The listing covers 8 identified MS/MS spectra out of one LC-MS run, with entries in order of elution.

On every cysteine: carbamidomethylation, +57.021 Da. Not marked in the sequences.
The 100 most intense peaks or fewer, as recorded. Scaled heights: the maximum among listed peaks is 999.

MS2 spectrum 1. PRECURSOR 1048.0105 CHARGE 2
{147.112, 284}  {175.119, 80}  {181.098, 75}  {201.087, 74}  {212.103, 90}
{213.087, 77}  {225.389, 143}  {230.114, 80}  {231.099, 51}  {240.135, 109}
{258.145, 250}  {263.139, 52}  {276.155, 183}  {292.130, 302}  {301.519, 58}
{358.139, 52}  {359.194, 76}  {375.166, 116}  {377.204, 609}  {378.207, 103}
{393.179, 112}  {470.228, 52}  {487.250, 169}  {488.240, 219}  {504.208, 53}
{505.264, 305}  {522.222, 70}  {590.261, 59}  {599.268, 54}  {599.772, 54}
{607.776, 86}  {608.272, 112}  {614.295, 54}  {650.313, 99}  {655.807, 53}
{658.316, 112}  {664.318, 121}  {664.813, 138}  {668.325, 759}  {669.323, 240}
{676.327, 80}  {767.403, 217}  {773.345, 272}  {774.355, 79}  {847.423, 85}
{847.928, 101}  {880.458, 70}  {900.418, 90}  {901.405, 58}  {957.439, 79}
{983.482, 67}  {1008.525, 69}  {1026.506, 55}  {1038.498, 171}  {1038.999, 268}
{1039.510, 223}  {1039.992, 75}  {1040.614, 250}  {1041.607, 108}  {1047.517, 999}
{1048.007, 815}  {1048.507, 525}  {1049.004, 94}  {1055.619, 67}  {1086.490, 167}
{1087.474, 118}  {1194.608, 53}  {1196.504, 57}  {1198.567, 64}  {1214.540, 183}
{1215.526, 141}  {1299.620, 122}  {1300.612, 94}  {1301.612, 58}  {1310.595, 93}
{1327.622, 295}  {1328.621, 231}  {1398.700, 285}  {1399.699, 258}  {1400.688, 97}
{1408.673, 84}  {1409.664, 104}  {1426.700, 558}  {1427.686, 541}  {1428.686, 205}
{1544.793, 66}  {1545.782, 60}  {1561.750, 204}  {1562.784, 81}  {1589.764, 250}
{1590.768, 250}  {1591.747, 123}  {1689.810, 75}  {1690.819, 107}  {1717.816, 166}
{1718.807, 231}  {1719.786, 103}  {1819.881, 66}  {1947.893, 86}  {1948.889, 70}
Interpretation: EAAETRNQGEQLVYQTEK isolated at M+1 - almost certain
Monoisotopic mass: 2093.0025 Da | Cleavages seen: 13 of 17
Assignments:
m/z 147.112: y1+
m/z 201.087: b2+
m/z 212.103: internal QT-H2O
m/z 213.087: internal ET-H2O
m/z 230.114: internal QT
m/z 231.099: internal ET
m/z 258.145: y2-H2O+
m/z 263.139: internal VY
m/z 276.155: y2+
m/z 292.130: internal YQ
m/z 359.194: y3-H2O+
m/z 375.166: internal YQT-H2O
m/z 377.204: y3+
m/z 378.207: y3+ M+1
m/z 393.179: internal YQT
m/z 487.250: y4-H2O+
m/z 488.240: y4-NH3+
m/z 505.264: y4+
m/z 522.222: internal YQTE
m/z 599.268: b11-NH3++
m/z 599.772: b11-NH3++ M+1
m/z 607.776: b11++
m/z 608.272: b11++ M+1
m/z 650.313: y5-H2O+
m/z 655.807: b12-NH3++
m/z 658.316: b6+
m/z 664.318: b12++
m/z 668.325: y5+
m/z 669.323: y5+ M+1
m/z 767.403: y6+
m/z 847.423: y14++
m/z 847.928: y14++ M+1
m/z 900.418: b8+
m/z 901.405: b16-NH3++
m/z 957.439: b9+
m/z 1008.525: y8+
m/z 1038.498: precursor-H2O++
m/z 1038.999: precursor-NH3++
m/z 1039.510: precursor-NH3++ M+1
m/z 1086.490: b10+
m/z 1194.608: y10+
m/z 1214.540: b11+
m/z 1310.595: b12-NH3+
m/z 1327.622: b12+
m/z 1328.621: b12+ M+1
m/z 1398.700: a13+
m/z 1399.699: a13+ M+1
m/z 1408.673: b13-H2O+
m/z 1409.664: b13-NH3+
m/z 1426.700: b13+
m/z 1589.764: b14+
m/z 1590.768: b14+ M+1
m/z 1689.810: a15+
m/z 1690.819: a15+ M+1
m/z 1717.816: b15+
m/z 1718.807: b15+ M+1
m/z 1947.893: b17+
m/z 1948.889: b17+ M+1

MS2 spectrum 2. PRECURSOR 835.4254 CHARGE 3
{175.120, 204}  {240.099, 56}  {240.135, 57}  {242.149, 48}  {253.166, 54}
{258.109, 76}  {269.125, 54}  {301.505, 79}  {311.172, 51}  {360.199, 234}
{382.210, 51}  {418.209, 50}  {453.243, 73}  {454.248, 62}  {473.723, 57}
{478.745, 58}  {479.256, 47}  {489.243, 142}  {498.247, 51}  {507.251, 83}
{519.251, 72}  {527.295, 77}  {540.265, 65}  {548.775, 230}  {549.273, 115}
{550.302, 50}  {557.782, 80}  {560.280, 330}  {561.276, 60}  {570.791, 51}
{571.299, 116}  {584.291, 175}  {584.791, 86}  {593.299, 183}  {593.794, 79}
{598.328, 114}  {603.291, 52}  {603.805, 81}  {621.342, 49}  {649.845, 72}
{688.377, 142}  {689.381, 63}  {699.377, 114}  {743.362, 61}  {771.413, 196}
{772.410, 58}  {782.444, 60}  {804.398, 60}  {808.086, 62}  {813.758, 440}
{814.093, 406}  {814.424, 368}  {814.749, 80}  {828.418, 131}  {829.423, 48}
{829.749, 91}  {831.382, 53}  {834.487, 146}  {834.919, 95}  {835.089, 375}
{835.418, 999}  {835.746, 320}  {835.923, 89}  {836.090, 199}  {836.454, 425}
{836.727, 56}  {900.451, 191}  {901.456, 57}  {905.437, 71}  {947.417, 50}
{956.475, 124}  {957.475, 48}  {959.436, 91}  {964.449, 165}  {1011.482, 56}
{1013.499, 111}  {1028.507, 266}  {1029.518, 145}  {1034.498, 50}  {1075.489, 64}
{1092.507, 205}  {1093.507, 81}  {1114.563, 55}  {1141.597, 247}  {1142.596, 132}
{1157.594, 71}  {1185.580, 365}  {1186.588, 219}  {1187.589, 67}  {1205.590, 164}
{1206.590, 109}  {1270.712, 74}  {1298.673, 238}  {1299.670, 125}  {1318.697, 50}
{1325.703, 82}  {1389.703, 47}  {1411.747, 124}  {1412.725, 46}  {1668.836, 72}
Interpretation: LRQEATEQGTAIIQEM(ox)KAEGQR isolated at M+1 - almost certain
Monoisotopic mass: 2502.2496 Da | Cleavages seen: 17 of 21 | Organism: Streptomyces peucetius
Assignments:
m/z 175.120: y1+
m/z 240.099: internal QE-H2O
m/z 242.149: internal IQ
m/z 253.166: b2-NH3+
m/z 258.109: internal QE
m/z 360.199: y3+
m/z 418.209: y7++
m/z 473.723: y8-H2O++
m/z 478.745: b8++
m/z 489.243: y4+
m/z 498.247: b9-H2O++
m/z 507.251: b9++
m/z 527.295: b4+
m/z 548.775: b10-H2O++
m/z 549.273: b10-H2O++ M+1
m/z 557.782: b10++
m/z 560.280: y5+
m/z 571.299: y10-CH4SO++
m/z 584.291: b11-H2O++
m/z 584.791: b11-H2O++ M+1
m/z 593.299: b11++
m/z 598.328: b5+
m/z 603.291: y10++
m/z 649.845: b12++
m/z 688.377: y6+
m/z 689.381: y6+ M+1
m/z 699.377: b6+
m/z 771.413: y7-CH4SO+
m/z 772.410: y7-CH4SO+ M+1
m/z 813.758: precursor-CH4SO+++
m/z 814.093: precursor-CH4SO+++ M+1
m/z 814.424: precursor-CH4SO+++ M+2
m/z 828.418: b7+
m/z 829.423: b7+ M+1
m/z 835.089: precursor+++
m/z 835.418: precursor+++ M+1
m/z 835.746: precursor+++ M+2
m/z 900.451: y8-CH4SO+
m/z 901.456: y8-CH4SO+ M+1
m/z 947.417: y8-NH3+
m/z 956.475: b8+
m/z 957.475: b8+ M+1
m/z 964.449: y8+
m/z 1013.499: b9+
m/z 1028.507: y9-CH4SO+
m/z 1029.518: y9-CH4SO+ M+1
m/z 1075.489: y9-NH3+
m/z 1092.507: y9+
m/z 1093.507: y9+ M+1
m/z 1114.563: b10+
m/z 1141.597: y10-CH4SO+
m/z 1142.596: y10-CH4SO+ M+1
m/z 1157.594: a11+
m/z 1185.580: b11+
m/z 1186.588: b11+ M+1
m/z 1187.589: b11+ M+2
m/z 1205.590: y10+
m/z 1206.590: y10+ M+1
m/z 1298.673: b12+
m/z 1299.670: b12+ M+1
m/z 1318.697: y11+
m/z 1389.703: y12+
m/z 1411.747: b13+
m/z 1668.836: b15+

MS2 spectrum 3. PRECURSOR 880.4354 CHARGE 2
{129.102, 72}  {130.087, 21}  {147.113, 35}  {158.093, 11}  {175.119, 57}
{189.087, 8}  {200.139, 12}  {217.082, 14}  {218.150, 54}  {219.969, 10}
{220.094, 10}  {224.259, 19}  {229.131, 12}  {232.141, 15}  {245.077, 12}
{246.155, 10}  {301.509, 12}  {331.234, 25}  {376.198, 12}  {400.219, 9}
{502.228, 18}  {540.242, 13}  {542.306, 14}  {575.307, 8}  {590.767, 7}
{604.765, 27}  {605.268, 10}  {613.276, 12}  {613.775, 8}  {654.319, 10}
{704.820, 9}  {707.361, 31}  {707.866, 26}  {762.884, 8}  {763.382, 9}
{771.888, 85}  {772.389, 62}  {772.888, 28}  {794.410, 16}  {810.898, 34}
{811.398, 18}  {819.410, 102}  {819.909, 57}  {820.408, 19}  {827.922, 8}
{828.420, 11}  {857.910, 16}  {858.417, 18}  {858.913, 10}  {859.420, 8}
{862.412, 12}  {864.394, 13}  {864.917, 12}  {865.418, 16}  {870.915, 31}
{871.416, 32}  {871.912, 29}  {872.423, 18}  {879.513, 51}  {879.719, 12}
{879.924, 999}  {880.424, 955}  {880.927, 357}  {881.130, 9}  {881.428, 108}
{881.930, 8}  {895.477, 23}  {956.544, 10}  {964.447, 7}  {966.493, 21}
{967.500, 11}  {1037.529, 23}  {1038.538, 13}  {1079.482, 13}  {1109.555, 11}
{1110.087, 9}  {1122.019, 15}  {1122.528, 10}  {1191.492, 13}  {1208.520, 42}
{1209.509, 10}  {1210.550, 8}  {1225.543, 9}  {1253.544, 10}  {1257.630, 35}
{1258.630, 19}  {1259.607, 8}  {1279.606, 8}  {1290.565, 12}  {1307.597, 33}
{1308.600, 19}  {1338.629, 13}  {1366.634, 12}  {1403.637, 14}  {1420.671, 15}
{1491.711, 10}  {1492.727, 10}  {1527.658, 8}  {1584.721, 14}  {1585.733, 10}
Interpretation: SEERGYAATGSGSIFAR isolated at M+1 - highly likely
Monoisotopic mass: 1757.8333 Da | Cleavages seen: 11 of 16
Assignments:
m/z 158.093: y1-NH3+
m/z 175.119: y1+
m/z 189.087: a2+
m/z 217.082: b2+
m/z 229.131: y2-NH3+
m/z 246.155: y2+
m/z 376.198: y3-NH3+
m/z 502.228: b4+
m/z 707.361: y14++
m/z 707.866: y14++ M+1
m/z 762.884: y15-H2O++
m/z 763.382: y15-NH3++
m/z 771.888: y15++
m/z 772.389: y15++ M+1
m/z 772.888: y15++ M+2
m/z 794.410: y8+
m/z 864.394: b8+
m/z 870.915: precursor-H2O++
m/z 871.416: precursor-H2O++ M+1
m/z 871.912: precursor-H2O++ M+2
m/z 879.924: precursor++
m/z 880.424: precursor++ M+1
m/z 880.927: precursor++ M+2
m/z 881.428: precursor++ M+3
m/z 895.477: y9+
m/z 966.493: y10+
m/z 967.500: y10+ M+1
m/z 1037.529: y11+
m/z 1038.538: y11+ M+1
m/z 1225.543: a13+
m/z 1253.544: b13+
m/z 1257.630: y13+
m/z 1258.630: y13+ M+1
m/z 1338.629: a14+
m/z 1366.634: b14+
m/z 1584.721: b16+
m/z 1585.733: b16+ M+1

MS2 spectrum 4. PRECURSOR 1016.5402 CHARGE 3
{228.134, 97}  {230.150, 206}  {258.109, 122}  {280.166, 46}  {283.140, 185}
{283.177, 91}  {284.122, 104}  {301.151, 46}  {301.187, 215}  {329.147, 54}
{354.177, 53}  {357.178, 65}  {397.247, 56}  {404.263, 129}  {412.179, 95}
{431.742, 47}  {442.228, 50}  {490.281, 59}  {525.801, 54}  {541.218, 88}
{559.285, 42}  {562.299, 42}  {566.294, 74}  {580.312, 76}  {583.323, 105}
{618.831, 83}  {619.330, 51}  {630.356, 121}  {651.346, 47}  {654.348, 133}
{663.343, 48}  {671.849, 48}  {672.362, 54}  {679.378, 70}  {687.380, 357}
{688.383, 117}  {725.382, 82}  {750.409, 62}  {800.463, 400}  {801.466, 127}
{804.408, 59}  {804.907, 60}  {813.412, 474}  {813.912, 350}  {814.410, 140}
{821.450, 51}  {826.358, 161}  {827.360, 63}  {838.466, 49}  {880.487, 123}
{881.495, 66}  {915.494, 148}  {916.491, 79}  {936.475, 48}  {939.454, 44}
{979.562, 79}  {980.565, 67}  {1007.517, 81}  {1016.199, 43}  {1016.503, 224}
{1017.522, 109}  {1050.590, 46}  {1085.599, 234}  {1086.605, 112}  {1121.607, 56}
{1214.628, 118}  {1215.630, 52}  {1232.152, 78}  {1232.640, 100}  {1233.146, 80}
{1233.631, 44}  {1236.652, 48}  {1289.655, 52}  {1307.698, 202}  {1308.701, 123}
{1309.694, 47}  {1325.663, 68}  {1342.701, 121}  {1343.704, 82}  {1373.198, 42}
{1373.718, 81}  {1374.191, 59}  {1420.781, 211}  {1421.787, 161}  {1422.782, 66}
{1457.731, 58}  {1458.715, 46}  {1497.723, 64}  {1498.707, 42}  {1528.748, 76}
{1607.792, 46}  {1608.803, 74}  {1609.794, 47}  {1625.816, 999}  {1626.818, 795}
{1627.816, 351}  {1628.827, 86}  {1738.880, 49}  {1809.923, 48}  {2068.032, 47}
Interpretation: TKAPANPTVVAADAIPADQEGLDIGPETRK isolated at M+2 - almost certain
Monoisotopic mass: 3044.5778 Da | Cleavages seen: 19 of 29
Assignments:
m/z 230.150: b2+
m/z 258.109: internal QE
m/z 283.140: internal PAN
m/z 283.177: b3-H2O+
m/z 284.122: internal PAD
m/z 301.187: b3+
m/z 329.147: internal AADA
m/z 354.177: internal APAN
m/z 357.178: internal VAAD
m/z 397.247: internal PTVV
m/z 404.263: y3+
m/z 431.742: b9-H2O++
m/z 490.281: b10++
m/z 525.801: b11++
m/z 566.294: b6-NH3+
m/z 580.312: internal PANPTV
m/z 583.323: b6+
m/z 618.831: b13++
m/z 619.330: b13++ M+1
m/z 630.356: y5+
m/z 654.348: b14++
m/z 663.343: b7-NH3+
m/z 671.849: y12++
m/z 687.380: y6+
m/z 688.383: y6+ M+1
m/z 750.409: b16-H2O++
m/z 800.463: y7+
m/z 801.466: y7+ M+1
m/z 804.408: y15-H2O++
m/z 804.907: y15-H2O++ M+1
m/z 813.412: y15++
m/z 813.912: y15++ M+1
m/z 814.410: y15++ M+2
m/z 880.487: b9+
m/z 881.495: b9+ M+1
m/z 915.494: y8+
m/z 916.491: y8+ M+1
m/z 979.562: b10+
m/z 980.565: b10+ M+1
m/z 1050.590: b11+
m/z 1085.599: y10+
m/z 1086.605: y10+ M+1
m/z 1214.628: y11+
m/z 1215.630: y11+ M+1
m/z 1232.152: y24++
m/z 1236.652: b13+
m/z 1307.698: b14+
m/z 1308.701: b14+ M+1
m/z 1309.694: b14+ M+2
m/z 1325.663: y12-NH3+
m/z 1342.701: y12+
m/z 1343.704: y12+ M+1
m/z 1373.198: y27++
m/z 1420.781: b15+
m/z 1421.787: b15+ M+1
m/z 1422.782: b15+ M+2
m/z 1457.731: y13+
m/z 1528.748: y14+
m/z 1607.792: y15-H2O+
m/z 1608.803: y15-NH3+
m/z 1609.794: y15-NH3+ M+1
m/z 1625.816: y15+
m/z 1626.818: y15+ M+1
m/z 1627.816: y15+ M+2
m/z 1628.827: y15+ M+3
m/z 1738.880: y16+
m/z 1809.923: y17+

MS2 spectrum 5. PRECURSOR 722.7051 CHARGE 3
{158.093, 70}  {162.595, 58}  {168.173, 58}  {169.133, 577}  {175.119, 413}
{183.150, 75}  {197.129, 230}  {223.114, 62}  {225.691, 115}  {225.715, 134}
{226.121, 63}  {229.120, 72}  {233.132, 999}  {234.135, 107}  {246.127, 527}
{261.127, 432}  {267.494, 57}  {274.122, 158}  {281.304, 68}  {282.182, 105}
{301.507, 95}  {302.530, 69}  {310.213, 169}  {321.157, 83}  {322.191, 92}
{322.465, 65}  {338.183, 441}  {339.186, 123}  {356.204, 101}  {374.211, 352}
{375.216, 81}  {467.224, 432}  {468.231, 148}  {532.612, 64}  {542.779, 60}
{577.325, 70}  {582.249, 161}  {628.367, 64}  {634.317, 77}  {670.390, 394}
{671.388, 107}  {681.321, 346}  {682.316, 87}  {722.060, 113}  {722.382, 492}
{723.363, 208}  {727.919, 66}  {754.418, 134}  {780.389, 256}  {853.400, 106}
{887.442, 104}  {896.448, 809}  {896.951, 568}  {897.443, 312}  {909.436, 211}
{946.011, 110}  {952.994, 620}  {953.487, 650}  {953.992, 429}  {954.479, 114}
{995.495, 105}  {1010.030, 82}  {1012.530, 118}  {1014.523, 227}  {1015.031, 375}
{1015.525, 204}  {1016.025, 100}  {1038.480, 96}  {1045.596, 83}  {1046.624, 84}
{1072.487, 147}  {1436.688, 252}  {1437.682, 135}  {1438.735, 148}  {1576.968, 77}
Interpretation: M(ox)LIAQRPSLTEEVVDEYR isolated at M+1 - almost certain
Monoisotopic mass: 2164.0834 Da | Cleavages seen: 11 of 17 | Organism: Streptomyces peucetius
Assignments:
m/z 158.093: y1-NH3+
m/z 175.119: y1+
m/z 197.129: b2-CH4SO+
m/z 229.120: internal EV
m/z 233.132: a2+
m/z 234.135: a2+ M+1
m/z 261.127: b2+
m/z 310.213: b3-CH4SO+
m/z 321.157: y2-NH3+
m/z 338.183: y2+
m/z 339.186: y2+ M+1
m/z 356.204: b3-H2O+
m/z 374.211: b3+
m/z 375.216: b3+ M+1
m/z 467.224: y3+
m/z 468.231: y3+ M+1
m/z 582.249: y4+
m/z 681.321: y5+
m/z 780.389: y6+
m/z 887.442: y15-H2O++
m/z 896.448: y15++
m/z 896.951: y15++ M+1
m/z 909.436: y7+
m/z 952.994: y16++
m/z 953.487: y16++ M+1
m/z 953.992: y16++ M+2
m/z 1038.480: y8+
m/z 1436.688: y12+
m/z 1437.682: y12+ M+1

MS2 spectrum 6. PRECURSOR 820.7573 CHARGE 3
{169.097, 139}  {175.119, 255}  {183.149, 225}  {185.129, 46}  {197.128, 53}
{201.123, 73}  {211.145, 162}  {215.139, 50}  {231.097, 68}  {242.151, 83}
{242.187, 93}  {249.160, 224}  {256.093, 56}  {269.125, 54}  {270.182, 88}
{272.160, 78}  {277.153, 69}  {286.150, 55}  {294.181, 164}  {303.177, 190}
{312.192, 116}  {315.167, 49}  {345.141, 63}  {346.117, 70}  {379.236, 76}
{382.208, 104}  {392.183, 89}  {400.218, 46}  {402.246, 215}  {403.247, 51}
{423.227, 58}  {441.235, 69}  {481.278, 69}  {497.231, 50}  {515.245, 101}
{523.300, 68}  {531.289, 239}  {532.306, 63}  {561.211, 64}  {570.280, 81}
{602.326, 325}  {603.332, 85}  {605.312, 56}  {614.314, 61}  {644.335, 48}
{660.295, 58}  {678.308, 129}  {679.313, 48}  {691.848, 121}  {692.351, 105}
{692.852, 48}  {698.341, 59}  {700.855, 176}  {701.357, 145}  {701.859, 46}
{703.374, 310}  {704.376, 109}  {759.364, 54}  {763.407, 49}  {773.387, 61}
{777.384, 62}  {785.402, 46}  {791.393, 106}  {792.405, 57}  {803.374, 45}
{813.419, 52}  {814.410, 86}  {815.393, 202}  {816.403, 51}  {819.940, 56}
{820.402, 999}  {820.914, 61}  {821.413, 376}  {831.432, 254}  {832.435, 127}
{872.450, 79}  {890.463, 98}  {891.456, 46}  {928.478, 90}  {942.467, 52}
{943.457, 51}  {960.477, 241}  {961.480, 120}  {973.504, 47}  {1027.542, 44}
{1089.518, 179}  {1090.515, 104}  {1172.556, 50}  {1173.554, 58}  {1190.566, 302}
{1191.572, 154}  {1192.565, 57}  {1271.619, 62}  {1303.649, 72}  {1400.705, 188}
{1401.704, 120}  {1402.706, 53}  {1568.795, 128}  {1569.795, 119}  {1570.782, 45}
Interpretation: YIDSAAGLVPAPLTEEQTAEVQR isolated at M+2 - almost certain
Monoisotopic mass: 2457.2387 Da | Cleavages seen: 17 of 22 | Organism: Streptomyces peucetius
Assignments:
m/z 169.097: internal PA
m/z 175.119: y1+
m/z 183.149: internal PL-CO
m/z 197.128: internal VP
m/z 211.145: internal PL
m/z 215.139: internal LT
m/z 231.097: internal TE
m/z 242.151: internal AGL
m/z 249.160: a2+
m/z 270.182: internal GLV
m/z 277.153: b2+
m/z 286.150: y2-NH3+
m/z 294.181: internal PLT-H2O
m/z 303.177: y2+
m/z 312.192: internal PLT
m/z 345.141: internal DSAA
m/z 379.236: internal PAPL
m/z 392.183: b3+
m/z 402.246: y3+
m/z 403.247: y3+ M+1
m/z 441.235: internal PLTE
m/z 531.289: y4+
m/z 570.280: internal PLTEE
m/z 602.326: y5+
m/z 603.332: y5+ M+1
m/z 660.295: b7-H2O+
m/z 678.308: b7+
m/z 679.313: b7+ M+1
m/z 691.848: y12-H2O++
m/z 692.351: y12-H2O++ M+1
m/z 692.852: y12-H2O++ M+2
m/z 698.341: internal PLTEEQ
m/z 700.855: y12++
m/z 701.357: y12++ M+1
m/z 701.859: y12++ M+2
m/z 703.374: y6+
m/z 704.376: y6+ M+1
m/z 773.387: b8-H2O+
m/z 791.393: b8+
m/z 813.419: y7-H2O+
m/z 814.410: precursor-NH3+++
m/z 831.432: y7+
m/z 832.435: y7+ M+1
m/z 872.450: b9-H2O+
m/z 890.463: b9+
m/z 942.467: y8-H2O+
m/z 943.457: y8-NH3+
m/z 960.477: y8+
m/z 961.480: y8+ M+1
m/z 1089.518: y9+
m/z 1090.515: y9+ M+1
m/z 1172.556: y10-H2O+
m/z 1173.554: y10-H2O+ M+1
m/z 1190.566: y10+
m/z 1191.572: y10+ M+1
m/z 1192.565: y10+ M+2
m/z 1303.649: y11+
m/z 1400.705: y12+
m/z 1401.704: y12+ M+1
m/z 1402.706: y12+ M+2
m/z 1568.795: y14+
m/z 1569.795: y14+ M+1

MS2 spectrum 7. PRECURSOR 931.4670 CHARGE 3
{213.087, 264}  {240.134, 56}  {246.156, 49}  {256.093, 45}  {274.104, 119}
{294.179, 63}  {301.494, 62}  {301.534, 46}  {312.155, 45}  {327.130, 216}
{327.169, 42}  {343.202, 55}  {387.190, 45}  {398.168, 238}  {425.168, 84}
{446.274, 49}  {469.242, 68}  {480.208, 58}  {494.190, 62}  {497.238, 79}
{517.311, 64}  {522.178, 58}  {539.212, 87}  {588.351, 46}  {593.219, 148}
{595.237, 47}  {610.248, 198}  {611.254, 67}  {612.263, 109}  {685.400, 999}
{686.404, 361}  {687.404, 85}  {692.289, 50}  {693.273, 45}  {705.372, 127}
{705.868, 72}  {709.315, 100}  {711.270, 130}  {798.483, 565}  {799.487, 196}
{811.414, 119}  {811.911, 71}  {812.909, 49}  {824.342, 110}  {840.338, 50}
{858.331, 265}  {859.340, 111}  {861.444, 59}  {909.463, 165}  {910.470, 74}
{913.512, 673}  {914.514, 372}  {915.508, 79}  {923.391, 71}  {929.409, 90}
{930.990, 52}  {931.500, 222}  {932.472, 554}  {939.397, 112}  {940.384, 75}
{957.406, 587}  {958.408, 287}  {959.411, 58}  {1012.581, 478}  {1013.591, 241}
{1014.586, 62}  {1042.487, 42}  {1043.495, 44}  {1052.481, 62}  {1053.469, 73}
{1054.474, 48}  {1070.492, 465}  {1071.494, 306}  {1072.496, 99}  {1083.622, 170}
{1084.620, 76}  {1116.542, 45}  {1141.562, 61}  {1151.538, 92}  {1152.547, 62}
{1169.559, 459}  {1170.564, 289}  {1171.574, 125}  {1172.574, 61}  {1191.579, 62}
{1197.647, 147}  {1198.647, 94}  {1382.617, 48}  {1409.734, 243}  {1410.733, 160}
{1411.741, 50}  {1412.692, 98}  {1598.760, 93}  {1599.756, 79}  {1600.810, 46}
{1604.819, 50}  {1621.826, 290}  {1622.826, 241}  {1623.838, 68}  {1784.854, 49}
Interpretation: GHGTENDFVIVPDPDNAVDLPAATVAR isolated at M+2 - almost certain
Monoisotopic mass: 2789.3620 Da | Cleavages seen: 16 of 26
Assignments:
m/z 213.087: internal PD
m/z 240.134: internal PAA
m/z 246.156: y2+
m/z 312.155: internal VPD
m/z 327.130: internal PDN
m/z 343.202: y7++
m/z 398.168: internal PDNA
m/z 425.168: internal PDPD
m/z 446.274: y4+
m/z 497.238: internal PDNAV
m/z 517.311: y5+
m/z 539.212: internal PDPDN
m/z 588.351: y6+
m/z 610.248: internal PDPDNA
m/z 611.254: internal PDPDNA M+1
m/z 612.263: internal PDNAVD
m/z 685.400: y7+
m/z 686.404: y7+ M+1
m/z 687.404: y7+ M+2
m/z 705.372: y14++
m/z 705.868: y14++ M+1
m/z 711.270: b7+
m/z 798.483: y8+
m/z 799.487: y8+ M+1
m/z 811.414: y16++
m/z 811.911: y16++ M+1
m/z 840.338: b8-H2O+
m/z 858.331: b8+
m/z 859.340: b8+ M+1
m/z 913.512: y9+
m/z 914.514: y9+ M+1
m/z 929.409: a9+
m/z 939.397: b9-H2O+
m/z 940.384: b9-NH3+
m/z 957.406: b9+
m/z 958.408: b9+ M+1
m/z 959.411: b9+ M+2
m/z 1012.581: y10+
m/z 1013.591: y10+ M+1
m/z 1014.586: y10+ M+2
m/z 1052.481: b10-H2O+
m/z 1053.469: b10-NH3+
m/z 1054.474: b10-NH3+ M+1
m/z 1070.492: b10+
m/z 1071.494: b10+ M+1
m/z 1072.496: b10+ M+2
m/z 1083.622: y11+
m/z 1084.620: y11+ M+1
m/z 1141.562: a11+
m/z 1151.538: b11-H2O+
m/z 1152.547: b11-H2O+ M+1
m/z 1169.559: b11+
m/z 1170.564: b11+ M+1
m/z 1171.574: b11+ M+2
m/z 1172.574: b11+ M+3
m/z 1197.647: y12+
m/z 1198.647: y12+ M+1
m/z 1409.734: y14+
m/z 1410.733: y14+ M+1
m/z 1411.741: y14+ M+2
m/z 1621.826: y16+
m/z 1622.826: y16+ M+1
m/z 1623.838: y16+ M+2

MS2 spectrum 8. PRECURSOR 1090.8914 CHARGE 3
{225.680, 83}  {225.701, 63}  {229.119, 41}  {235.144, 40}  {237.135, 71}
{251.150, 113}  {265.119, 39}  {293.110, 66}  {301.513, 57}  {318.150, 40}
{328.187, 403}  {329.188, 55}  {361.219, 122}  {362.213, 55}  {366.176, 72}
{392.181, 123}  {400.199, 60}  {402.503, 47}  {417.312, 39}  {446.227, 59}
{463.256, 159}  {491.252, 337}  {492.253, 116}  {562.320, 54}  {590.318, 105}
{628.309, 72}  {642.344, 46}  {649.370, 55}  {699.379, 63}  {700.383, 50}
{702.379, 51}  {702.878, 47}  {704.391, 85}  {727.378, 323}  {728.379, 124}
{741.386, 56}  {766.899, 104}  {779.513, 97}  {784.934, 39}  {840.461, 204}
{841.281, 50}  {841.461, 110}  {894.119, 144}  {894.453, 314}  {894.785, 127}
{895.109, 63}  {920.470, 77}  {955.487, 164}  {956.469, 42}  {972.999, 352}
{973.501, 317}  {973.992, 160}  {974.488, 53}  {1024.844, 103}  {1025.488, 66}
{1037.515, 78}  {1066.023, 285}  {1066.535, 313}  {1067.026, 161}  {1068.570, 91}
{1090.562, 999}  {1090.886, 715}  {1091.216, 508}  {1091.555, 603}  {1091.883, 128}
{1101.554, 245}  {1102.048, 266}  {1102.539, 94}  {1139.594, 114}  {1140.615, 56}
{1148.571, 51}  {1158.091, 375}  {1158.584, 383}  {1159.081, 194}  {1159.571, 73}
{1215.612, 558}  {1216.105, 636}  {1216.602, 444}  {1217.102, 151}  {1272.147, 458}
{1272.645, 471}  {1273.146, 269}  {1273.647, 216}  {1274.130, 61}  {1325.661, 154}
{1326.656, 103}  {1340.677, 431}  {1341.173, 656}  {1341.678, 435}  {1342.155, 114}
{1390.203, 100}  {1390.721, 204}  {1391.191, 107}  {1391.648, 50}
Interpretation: VVEYVHLDLAGEPSVEEREVVSETIESVR isolated at M+1 - almost certain
Monoisotopic mass: 3268.6463 Da | Cleavages seen: 16 of 28
Assignments:
m/z 229.119: internal VE
m/z 237.135: internal VH
m/z 251.150: internal HL
m/z 328.187: b3+
m/z 329.188: b3+ M+1
m/z 361.219: y3+
m/z 366.176: internal HLD
m/z 392.181: internal VEY
m/z 400.199: internal YVH
m/z 463.256: a4+
m/z 491.252: b4+
m/z 492.253: b4+ M+1
m/z 562.320: a5+
m/z 590.318: b5+
m/z 699.379: a6+
m/z 700.383: a6+ M+1
m/z 702.379: y12++
m/z 702.878: y12++ M+1
m/z 704.391: y6+
m/z 727.378: b6+
m/z 728.379: b6+ M+1
m/z 766.899: y13++
m/z 840.461: b7+
m/z 841.461: b7+ M+1
m/z 920.470: y8+
m/z 955.487: b8+
m/z 972.999: y17++
m/z 973.501: y17++ M+1
m/z 1037.515: y18++
m/z 1066.023: y19++
m/z 1068.570: b9+
m/z 1090.562: precursor+++
m/z 1101.554: y20++
m/z 1102.048: y20++ M+1
m/z 1158.091: y21++
m/z 1158.584: y21++ M+1
m/z 1159.081: y21++ M+2
m/z 1215.612: y22++
m/z 1216.105: y22++ M+1
m/z 1216.602: y22++ M+2
m/z 1217.102: y22++ M+3
m/z 1272.147: y23++
m/z 1272.645: y23++ M+1
m/z 1273.146: y23++ M+2
m/z 1273.647: y23++ M+3
m/z 1325.661: b12+
m/z 1326.656: b12+ M+1
m/z 1340.677: y24++
m/z 1341.173: y24++ M+1
m/z 1341.678: y24++ M+2
m/z 1390.203: y25++
m/z 1390.721: b25++

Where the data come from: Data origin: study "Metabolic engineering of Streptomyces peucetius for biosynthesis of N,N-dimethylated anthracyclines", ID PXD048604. Source species: Streptomyces peucetius subsp. caesius. Biomass lysed in SDS buffer, chloroform-methanol precipitation, RapiGest, DTT/iodoacetamide, trypsin digestion, StageTip C18 desalting; nanoLC (HSS T3 C18) on Q Exactive HF, positive DDA, MaxQuant LFQ. Protease for the digest: trypsin. Acquired on Q Exactive HF with HCD.